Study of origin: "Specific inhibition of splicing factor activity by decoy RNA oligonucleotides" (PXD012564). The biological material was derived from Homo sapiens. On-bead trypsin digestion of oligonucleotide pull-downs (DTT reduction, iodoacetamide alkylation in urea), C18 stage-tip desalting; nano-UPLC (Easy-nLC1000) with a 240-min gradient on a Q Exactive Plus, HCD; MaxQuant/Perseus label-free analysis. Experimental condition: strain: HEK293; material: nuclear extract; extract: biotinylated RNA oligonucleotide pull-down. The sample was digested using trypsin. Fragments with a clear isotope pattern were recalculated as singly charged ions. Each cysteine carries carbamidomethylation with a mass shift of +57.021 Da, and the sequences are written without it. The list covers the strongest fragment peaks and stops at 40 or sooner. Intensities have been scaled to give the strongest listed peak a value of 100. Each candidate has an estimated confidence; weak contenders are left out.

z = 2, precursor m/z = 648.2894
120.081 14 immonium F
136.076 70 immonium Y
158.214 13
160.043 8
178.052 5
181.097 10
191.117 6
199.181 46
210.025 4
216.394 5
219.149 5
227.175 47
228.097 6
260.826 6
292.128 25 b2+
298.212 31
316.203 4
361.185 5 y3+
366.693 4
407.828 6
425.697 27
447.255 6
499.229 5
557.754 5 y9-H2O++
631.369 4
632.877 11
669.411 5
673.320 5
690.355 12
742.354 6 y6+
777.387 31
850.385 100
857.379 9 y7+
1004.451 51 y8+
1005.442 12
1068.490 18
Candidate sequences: {"YQFDAFYGER": "fairly high"}
Mods: none | Chemical formula: C61H78N14O18 | Theoretical neutral mass: 1294.5619 Da | Backbone bonds with an ion: 4 of 9 | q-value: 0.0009 | Protein match: Kinesin-like protein KIF22 (KIF22, Q14807) | Residues whose order the peaks leave open: Y1-Q2, A5-Y7, G8-R10